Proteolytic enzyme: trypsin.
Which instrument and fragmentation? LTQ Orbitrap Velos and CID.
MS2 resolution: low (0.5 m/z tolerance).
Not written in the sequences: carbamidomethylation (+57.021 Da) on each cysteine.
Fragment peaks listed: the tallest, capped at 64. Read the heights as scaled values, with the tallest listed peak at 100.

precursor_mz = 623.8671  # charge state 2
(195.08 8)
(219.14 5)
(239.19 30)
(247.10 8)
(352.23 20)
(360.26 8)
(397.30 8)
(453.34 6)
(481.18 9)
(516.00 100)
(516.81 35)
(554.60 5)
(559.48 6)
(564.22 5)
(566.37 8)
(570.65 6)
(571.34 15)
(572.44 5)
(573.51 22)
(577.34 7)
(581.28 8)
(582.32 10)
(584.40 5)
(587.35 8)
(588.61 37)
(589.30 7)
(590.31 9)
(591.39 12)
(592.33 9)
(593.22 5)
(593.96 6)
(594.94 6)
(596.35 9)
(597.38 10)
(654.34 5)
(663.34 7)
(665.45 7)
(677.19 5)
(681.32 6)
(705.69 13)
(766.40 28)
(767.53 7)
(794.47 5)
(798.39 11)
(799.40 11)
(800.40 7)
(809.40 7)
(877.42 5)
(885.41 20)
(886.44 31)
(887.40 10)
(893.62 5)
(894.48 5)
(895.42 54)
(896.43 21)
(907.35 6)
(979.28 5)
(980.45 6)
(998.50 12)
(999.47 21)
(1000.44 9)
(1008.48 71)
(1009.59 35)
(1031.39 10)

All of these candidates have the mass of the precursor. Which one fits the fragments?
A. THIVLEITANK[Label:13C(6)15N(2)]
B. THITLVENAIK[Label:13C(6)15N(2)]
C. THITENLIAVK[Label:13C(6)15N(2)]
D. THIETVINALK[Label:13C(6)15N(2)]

Option D.

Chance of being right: 99%
Interpreted peaks:
  1008.48 y9
  895.42 y8
  1009.59 y9 M+1
  239.19 b2
  766.40 y7
  573.51 y10^2+
  896.43 y8 M+1
  352.23 b3
  582.32 b5
  481.18 b4
  566.37 y5
  767.53 y7 M+1
  663.34 b6-18
  665.45 y6
  681.32 b6
  794.47 b7
  877.42 y8-18
  564.22 b5-18
  979.28 b9